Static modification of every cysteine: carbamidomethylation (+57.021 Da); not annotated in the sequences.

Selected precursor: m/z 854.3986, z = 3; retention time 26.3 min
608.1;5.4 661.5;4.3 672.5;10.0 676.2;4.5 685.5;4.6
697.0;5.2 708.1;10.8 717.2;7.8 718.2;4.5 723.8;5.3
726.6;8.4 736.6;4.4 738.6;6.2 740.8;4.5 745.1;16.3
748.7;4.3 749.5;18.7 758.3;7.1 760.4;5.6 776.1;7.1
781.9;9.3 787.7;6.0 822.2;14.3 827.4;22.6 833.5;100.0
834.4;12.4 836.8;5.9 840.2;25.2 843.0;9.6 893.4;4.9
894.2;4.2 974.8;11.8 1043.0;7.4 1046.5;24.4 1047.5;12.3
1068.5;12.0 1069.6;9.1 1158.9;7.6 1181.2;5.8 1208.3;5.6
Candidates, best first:
- SIEM(+15.99)HHEQLAEATPGDNVGFNVK with a sodium ion in place of a proton (+21.982 Da) (unlocalised)	0.40
- something else	0.60
Peak annotations: [(1046.5, "y10"), (749.5, "b13-H2O++"), (745.1, "y20+++"), (1047.5, "y10 iso1"), (974.8, "y18++"), (708.1, "b12++"), (672.5, "b11++"), (1043.0, "y19++"), (758.3, "b13++"), (1181.2, "y21++"), (1208.3, "b22++"), (760.4, "y7-NH3"), (685.5, "y13++")]

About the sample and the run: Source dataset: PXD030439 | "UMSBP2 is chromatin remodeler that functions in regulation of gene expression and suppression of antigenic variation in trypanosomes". Species sampled: Trypanosoma brucei. The study examines whether the Trypanosoma brucei zinc-finger protein UMSBP2 acts as a chromatin remodeler. Proteins binding UMSBP2 were captured from cell lysate on an affinity column carrying UMSBP2, eluted with high salt, separated by SDS-PAGE, and gel bands were identified by LC-MS/MS. Conditions of this sample: material: cell lysate; treatment: affinity pull-down with TbUMSBP2 bait; extract: high-salt eluate, SDS-PAGE gel band, tryptic digest. enzyme=trypsin. The mass spectrometer used was LTQ Orbitrap, with CID as the fragmentation method. Fragment tolerance: 0.5 m/z.